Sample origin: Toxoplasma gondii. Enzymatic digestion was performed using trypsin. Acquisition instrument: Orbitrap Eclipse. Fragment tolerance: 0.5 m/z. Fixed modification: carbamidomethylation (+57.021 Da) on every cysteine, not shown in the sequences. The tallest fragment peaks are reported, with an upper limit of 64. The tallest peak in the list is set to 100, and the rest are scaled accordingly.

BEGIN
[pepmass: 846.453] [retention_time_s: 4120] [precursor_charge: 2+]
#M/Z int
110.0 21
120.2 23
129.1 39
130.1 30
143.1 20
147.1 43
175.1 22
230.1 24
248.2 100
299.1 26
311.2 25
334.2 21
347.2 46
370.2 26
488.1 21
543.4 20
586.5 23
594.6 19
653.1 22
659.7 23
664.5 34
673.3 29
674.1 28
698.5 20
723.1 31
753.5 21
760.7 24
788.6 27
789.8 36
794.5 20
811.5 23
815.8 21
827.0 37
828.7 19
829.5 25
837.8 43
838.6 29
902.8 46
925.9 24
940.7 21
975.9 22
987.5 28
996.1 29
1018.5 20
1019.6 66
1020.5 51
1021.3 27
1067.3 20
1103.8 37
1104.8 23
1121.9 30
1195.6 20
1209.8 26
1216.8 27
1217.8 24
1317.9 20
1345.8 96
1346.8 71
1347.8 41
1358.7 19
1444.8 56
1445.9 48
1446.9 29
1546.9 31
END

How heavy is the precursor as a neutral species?
1690.891 Da, i.e. (m/z − 1.00728) × 2.

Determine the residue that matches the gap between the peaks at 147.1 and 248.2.
A difference of 101.1 is observed; it matches threonine (T), residue mass 101.0.

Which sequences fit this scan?
1. GGGSFGLLREELEVTK, probability 99%

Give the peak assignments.
- imm(F), 120.2
- y1-18, 129.1
- y1, 147.1
- y2-18, 230.1
- y2, 248.2
- y3, 347.2
- b10^2, 488.1
- b14^2, 723.1
- y14^2, 789.8
- y7-18, 829.5
- p-18^2, 837.8
- b11, 1103.8
- b11 iso1, 1104.8
- b12, 1216.8
- b12 iso1, 1217.8
- b13, 1345.8
- b13 iso1, 1346.8
- b14, 1444.8
- b14 iso1, 1445.9

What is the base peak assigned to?
For m/z 248.2, the assignment is y2: the last 2 residues (TK), charge 1+.

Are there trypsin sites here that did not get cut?
Missed after R9; count 1.

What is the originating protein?
Uncharacterized protein (TGME49_263200, S8GMF3), residues 51 to 66.

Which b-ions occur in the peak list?
b10, b11, b12, b13 and b14.